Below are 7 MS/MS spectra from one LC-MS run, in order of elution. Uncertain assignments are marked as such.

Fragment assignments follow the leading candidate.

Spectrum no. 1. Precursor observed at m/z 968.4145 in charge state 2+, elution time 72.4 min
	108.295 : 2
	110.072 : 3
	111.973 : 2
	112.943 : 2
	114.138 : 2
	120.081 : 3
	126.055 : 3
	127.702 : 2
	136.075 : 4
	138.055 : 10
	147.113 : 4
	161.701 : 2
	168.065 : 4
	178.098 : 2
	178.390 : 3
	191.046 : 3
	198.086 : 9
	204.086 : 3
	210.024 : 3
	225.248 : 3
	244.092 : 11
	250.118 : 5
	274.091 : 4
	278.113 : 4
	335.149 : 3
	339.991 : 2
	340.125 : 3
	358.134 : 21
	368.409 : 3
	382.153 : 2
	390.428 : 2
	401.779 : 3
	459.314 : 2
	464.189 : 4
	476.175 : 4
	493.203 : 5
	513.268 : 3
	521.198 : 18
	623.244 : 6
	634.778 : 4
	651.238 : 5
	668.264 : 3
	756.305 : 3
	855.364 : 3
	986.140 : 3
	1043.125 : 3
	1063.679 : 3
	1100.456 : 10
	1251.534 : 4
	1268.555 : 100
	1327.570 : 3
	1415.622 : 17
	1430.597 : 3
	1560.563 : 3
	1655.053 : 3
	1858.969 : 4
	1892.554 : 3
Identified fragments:
- 335.149: y2
- 464.189: y3
- 855.364: y6
- 1100.456: y9
- 1268.555: y11
- 634.778: y11 2+
- 1415.622: y12
- 244.092: b2
- 358.134: b3
- 521.198: b4
- 668.264: b5
- 1251.534: y11-NH3
- 340.125: b3-H2O
- 651.238: b5-NH3
- 493.203: a4
- 250.118: internal NY-CO
- 278.113: internal NY
- 513.268: internal PAGSTV
- 120.081: imm. F
- 136.075: imm. Y
Rank 1: N(deam)QNYFPAGSTVEYEC(cam)R, about even, 60% or NQ(deam)NYFPAGSTVEYEC(cam)R, less likely, 35%
These differ only in where the modification sits.
Neutral mass: 1934.814 Da

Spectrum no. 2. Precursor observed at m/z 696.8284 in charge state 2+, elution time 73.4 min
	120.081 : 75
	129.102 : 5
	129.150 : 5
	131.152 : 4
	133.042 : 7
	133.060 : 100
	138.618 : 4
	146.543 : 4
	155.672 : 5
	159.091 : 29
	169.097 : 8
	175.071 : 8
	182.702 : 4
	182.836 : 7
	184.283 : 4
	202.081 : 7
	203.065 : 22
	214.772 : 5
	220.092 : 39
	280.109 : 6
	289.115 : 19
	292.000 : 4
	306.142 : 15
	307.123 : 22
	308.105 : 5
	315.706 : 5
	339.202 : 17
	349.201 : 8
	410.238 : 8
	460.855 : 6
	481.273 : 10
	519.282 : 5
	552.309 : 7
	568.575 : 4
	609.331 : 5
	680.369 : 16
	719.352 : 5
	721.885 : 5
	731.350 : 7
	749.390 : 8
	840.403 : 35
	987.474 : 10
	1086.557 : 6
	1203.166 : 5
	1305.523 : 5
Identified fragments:
- 133.060: y1
- 220.092: y2
- 307.123: y3
- 169.097: b2
- 410.238: b4
- 481.273: b5
- 552.309: b6
- 680.369: b7
- 840.403: b8
- 987.474: b9
- 202.081: y2-H2O
- 203.065: y2-NH3
- 289.115: y3-H2O
- 175.071: internal SS
- 280.109: internal C(cam)F-CO
- 308.105: internal C(cam)F
- 339.202: internal PLQ
- 609.331: internal PLQAAQ
- 120.081: imm. F
- 133.042: imm. C(cam)
Rank 1: APLQAAQC(cam)FVSSN, highly likely, 90%
Bond coverage: 10 of 12; Neutral mass: 1391.642 Da; Peptide ends: one end was not made by the enzyme; Residues whose order the peaks leave open: A1-P2, L3-Q4

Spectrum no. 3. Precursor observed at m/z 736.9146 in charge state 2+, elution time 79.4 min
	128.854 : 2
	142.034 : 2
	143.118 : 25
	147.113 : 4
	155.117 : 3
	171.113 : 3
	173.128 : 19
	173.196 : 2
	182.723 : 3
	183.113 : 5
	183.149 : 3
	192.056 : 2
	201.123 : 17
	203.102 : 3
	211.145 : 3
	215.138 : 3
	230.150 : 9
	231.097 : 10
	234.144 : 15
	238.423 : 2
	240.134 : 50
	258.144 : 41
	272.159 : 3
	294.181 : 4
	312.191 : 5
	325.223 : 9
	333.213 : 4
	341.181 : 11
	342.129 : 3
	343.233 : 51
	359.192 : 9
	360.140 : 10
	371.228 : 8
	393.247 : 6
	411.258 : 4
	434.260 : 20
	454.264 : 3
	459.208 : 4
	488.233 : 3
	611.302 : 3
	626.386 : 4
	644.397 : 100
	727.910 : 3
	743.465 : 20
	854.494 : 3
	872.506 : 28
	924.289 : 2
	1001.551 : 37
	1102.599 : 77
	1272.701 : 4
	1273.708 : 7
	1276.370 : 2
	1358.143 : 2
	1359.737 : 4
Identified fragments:
- 147.113: y1
- 234.144: y2
- 333.213: y3
- 434.260: y4
- 644.397: y6
- 743.465: y7
- 872.506: y8
- 1001.551: y9
- 1102.599: y10
- 1272.701: y12
- 1359.737: y13
- 201.123: b2
- 258.144: b3
- 371.228: b4
- 626.386: y6-H2O
- 854.494: y8-H2O
- 183.113: b2-H2O
- 240.134: b3-H2O
- 454.264: b5-H2O
- 173.128: a2
- 230.150: a3
- 343.233: a4
- 727.910: p-H2O 2+
- 143.118: internal GI-CO
- 171.113: internal GI
- 183.149: internal PL-CO
- 203.102: internal TE-CO
- 211.145: internal PL
- 215.138: internal IT
- 231.097: internal TE
- 272.159: internal GIT
- 294.181: internal PLT-H2O
- 312.191: internal PLT
- 342.129: internal TEE-H2O
- 359.192: internal SGIT
- 360.140: internal TEE
- 411.258: internal VPLT
- 459.208: internal TEEV
Rank 1: LSGITEEVPLTVSK, almost certain, 99%
Bond coverage: 12 of 13; Neutral mass: 1471.815 Da; Peptide ends: one end was not made by the enzyme; Residues whose order the peaks leave open: P9-L10

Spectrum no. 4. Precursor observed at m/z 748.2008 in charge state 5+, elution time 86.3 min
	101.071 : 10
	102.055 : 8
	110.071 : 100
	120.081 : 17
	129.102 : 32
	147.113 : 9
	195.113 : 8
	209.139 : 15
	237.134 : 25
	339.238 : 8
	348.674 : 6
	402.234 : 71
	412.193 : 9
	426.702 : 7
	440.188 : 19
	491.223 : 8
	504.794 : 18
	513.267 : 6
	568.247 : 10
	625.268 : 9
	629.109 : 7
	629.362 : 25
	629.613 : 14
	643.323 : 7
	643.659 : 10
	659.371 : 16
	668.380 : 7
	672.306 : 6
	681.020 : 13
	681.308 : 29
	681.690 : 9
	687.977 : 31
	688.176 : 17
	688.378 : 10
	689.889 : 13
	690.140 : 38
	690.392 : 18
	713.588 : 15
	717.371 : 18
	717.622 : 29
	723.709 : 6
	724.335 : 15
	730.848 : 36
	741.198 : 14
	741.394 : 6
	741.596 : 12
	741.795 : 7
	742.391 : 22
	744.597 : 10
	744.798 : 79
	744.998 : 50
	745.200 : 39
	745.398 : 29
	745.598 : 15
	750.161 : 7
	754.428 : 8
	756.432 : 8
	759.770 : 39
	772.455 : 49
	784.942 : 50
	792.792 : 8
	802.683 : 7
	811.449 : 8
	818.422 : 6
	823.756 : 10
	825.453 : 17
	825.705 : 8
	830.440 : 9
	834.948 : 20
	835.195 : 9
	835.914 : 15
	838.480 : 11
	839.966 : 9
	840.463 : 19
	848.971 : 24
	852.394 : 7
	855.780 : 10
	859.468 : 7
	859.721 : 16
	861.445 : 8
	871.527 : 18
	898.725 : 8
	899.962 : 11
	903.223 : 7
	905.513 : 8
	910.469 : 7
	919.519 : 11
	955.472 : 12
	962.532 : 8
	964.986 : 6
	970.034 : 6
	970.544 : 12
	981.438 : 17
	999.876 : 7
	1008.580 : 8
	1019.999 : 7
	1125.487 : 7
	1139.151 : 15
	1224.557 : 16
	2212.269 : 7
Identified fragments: none made
Rank 1: unassigned
Neutral mass: 3735.968 Da

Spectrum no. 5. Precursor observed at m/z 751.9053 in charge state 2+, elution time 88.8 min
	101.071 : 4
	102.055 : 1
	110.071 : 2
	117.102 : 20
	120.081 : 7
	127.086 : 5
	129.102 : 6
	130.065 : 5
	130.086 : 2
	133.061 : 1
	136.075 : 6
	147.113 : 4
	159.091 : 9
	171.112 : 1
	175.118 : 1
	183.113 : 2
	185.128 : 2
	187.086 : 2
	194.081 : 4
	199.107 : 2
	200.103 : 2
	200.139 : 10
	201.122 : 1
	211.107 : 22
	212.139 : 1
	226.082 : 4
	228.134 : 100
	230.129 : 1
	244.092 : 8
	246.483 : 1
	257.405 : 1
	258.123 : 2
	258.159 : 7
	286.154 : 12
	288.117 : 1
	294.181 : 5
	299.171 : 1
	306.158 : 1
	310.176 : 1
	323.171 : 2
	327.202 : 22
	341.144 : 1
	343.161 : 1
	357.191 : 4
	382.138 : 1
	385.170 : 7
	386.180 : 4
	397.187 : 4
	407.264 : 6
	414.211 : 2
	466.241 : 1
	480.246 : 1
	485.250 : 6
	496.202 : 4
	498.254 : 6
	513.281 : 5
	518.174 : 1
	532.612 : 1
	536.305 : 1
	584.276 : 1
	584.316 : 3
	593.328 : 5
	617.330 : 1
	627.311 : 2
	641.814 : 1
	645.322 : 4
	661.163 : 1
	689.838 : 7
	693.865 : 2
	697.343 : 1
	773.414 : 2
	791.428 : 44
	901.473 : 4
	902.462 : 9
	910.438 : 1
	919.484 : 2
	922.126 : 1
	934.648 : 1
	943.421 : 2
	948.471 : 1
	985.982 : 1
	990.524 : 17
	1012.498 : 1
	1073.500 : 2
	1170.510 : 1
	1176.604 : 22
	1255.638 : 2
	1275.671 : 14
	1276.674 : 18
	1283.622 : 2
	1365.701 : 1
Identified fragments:
- 147.113: y1
- 294.181: y2
- 407.264: y3
- 536.305: y4
- 593.328: y5
- 791.428: y7
- 919.484: y8
- 990.524: y9
- 1176.604: y10
- 1275.671: y11
- 228.134: b2
- 327.202: b3
- 513.281: b4
- 584.316: b5
- 129.102: y1-H2O
- 130.086: y1-NH3
- 773.414: y7-H2O
- 901.473: y8-H2O
- 902.462: y8-NH3
- 211.107: b2-NH3
- 310.176: b3-NH3
- 200.139: a2
- 171.112: internal PT-CO
- 199.107: internal PT
- 200.103: internal AQ
- 230.129: internal WA-CO
- 258.123: internal WA
- 258.159: internal VW-CO
- 286.154: internal VW
- 288.117: internal TGE
- 357.191: internal VWA
- 385.170: internal PTGE
- 386.180: internal WAQ
- 414.211: internal QVW
- 485.250: internal QVWA
- 498.254: internal PTGEL
- 645.322: internal PTGELF
- 101.071: imm. Q
- 102.055: imm. E
- 120.081: imm. F
- 159.091: imm. W
- 1276.674: y11 iso1
Rank 1: VQVWAQPTGELFK, more likely than not, 75% or anything else, less likely, 25%
Neutral mass: 1501.796 Da

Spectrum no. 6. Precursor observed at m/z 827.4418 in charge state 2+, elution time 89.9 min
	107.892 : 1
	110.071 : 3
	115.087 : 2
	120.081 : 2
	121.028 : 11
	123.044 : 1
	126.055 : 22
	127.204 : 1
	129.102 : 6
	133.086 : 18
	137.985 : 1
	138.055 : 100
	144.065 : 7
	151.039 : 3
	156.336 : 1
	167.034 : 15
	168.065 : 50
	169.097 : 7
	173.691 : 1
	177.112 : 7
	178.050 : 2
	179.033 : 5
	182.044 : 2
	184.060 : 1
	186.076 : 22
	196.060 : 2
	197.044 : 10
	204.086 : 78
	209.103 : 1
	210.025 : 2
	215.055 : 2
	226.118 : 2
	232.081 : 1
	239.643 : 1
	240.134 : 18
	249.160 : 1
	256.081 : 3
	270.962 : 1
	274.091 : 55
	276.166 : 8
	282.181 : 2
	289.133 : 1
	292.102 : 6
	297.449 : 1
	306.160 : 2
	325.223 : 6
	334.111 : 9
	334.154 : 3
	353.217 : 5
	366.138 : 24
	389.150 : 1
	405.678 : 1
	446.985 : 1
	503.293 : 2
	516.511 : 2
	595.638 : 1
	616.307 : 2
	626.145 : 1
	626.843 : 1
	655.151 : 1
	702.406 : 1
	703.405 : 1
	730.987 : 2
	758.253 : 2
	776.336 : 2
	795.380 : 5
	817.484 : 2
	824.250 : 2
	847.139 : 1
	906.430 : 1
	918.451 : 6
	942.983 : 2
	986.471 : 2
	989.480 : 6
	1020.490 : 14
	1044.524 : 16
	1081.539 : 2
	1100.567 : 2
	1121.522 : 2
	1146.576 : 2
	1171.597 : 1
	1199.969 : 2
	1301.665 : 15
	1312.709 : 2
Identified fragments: none made
Rank 1: no peptide assigned
Neutral mass: 1652.869 Da

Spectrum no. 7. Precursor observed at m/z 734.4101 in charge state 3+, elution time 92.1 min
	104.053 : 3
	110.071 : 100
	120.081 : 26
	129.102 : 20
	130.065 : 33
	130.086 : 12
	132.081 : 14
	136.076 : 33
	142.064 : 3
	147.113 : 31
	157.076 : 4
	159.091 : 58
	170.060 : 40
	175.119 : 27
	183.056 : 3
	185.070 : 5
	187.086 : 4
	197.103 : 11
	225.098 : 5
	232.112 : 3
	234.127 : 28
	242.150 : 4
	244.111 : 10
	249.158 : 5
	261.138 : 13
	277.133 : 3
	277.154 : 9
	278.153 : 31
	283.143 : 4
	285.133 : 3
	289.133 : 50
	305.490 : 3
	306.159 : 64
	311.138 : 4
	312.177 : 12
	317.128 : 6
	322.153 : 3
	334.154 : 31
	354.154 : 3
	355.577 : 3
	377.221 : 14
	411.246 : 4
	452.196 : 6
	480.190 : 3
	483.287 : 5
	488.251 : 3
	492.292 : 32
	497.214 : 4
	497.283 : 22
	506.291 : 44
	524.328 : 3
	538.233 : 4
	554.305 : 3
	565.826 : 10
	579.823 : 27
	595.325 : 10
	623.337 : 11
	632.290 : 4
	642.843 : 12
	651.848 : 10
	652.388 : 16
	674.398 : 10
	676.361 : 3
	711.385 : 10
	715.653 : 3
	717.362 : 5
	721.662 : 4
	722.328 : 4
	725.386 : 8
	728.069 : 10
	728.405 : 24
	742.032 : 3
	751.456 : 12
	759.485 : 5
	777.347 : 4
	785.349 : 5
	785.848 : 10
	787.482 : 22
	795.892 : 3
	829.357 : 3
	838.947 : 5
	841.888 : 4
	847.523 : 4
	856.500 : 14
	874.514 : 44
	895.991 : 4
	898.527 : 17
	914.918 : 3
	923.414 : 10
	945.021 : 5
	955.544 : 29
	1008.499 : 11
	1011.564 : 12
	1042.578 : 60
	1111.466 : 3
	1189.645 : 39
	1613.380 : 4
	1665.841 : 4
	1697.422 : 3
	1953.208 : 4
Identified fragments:
- 175.119: y1
- 312.177: y2
- 411.246: y3
- 524.328: y4
- 652.388: y5
- 751.456: y6
- 898.527: y7
- 955.544: y8
- 1042.578: y9
- 1189.645: y10
- 595.325: y10 2+
- 674.398: b5
- 787.482: b6
- 874.514: b7
- 1011.564: b8
- 506.291: b8 2+
- 579.823: b9 2+
- 623.337: b10 2+
- 651.848: b11 2+
- 725.386: b12 2+
- 838.947: b14 2+
- 945.021: b16 2+
- 856.500: b7-H2O
- 497.283: b8-H2O 2+
- 642.843: b11-H2O 2+
- 759.485: a6
- 728.069: p-H2O 3+
- 728.405: p-NH3 3+
- 197.103: internal SH-CO
- 225.098: internal SH
- 242.150: internal LQ
- 249.158: internal LY-CO
- 277.154: internal LY
- 285.133: internal HF
- 110.071: imm. H
- 120.081: imm. F
- 136.076: imm. Y
Rank 1: RLQLYLSHFSGFVQLVHR via the M+1 peak, almost certain, 99%
Bond coverage: 13 of 17; Neutral mass: 2200.208 Da (M+1 peak); Residues whose order the peaks leave open: R1-Y5

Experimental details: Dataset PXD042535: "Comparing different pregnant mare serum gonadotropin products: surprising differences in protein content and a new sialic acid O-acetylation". The sample was obtained from Equus caballus. Recorded for this sample: material: pregnant mare serum gonadotropin product; product: company D. Protein digestion was performed with trypsin. MS instrument: Q Exactive.